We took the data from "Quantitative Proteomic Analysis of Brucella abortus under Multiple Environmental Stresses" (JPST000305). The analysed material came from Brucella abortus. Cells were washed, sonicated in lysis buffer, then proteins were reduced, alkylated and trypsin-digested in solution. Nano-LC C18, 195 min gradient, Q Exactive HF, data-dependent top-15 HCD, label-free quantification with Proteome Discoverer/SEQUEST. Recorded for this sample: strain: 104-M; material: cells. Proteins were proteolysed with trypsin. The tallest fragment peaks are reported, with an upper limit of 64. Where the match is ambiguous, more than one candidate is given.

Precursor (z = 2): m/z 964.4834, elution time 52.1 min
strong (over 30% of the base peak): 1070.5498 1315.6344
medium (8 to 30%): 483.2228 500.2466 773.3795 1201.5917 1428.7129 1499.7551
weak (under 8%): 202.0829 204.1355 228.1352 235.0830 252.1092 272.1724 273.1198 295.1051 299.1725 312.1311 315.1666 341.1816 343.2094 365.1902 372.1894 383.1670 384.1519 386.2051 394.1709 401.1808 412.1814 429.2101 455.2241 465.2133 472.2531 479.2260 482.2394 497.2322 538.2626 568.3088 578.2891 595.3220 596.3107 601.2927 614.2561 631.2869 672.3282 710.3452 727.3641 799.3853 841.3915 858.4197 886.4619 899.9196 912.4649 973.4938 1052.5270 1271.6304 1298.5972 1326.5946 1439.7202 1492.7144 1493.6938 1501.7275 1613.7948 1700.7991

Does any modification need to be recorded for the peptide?
No.

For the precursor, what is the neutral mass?
1926.952 Da, which is the difference m/z − 1.00728 multiplied by 2.

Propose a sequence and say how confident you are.
GAVSNAINMPSITAEEAPR - firm, 99%

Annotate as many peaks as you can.
202.0829 int SN | 228.1352 b3 | 272.1724 y2 | 273.1198 int SNA | 299.1725 int NAI | 315.1666 b4 | 343.2094 y3 | 372.1894 int AVSN | 386.2051 int SNAI | 412.1814 b5-NH3 | 429.2101 b5 | 455.2241 y4-NH3 | 472.2531 y4 | 482.2394 b6-H2O | 483.2228 b6-NH3 | 500.2466 b6 | 595.3220 b7-H2O | 596.3107 b7-NH3 | 601.2927 y5 | 672.3282 y6 | 710.3452 b8-NH3 | 773.3795 y7 | 841.3915 b9-NH3 | 858.4197 b9 | 886.4619 y8 | 973.4938 y9 | 1052.5270 y10-H2O | 1070.5498 y10 | 1201.5917 y11 | 1298.5972 y12-NH3 | 1315.6344 y12 | 1428.7129 y13 | 1499.7551 y14 | 1613.7948 y15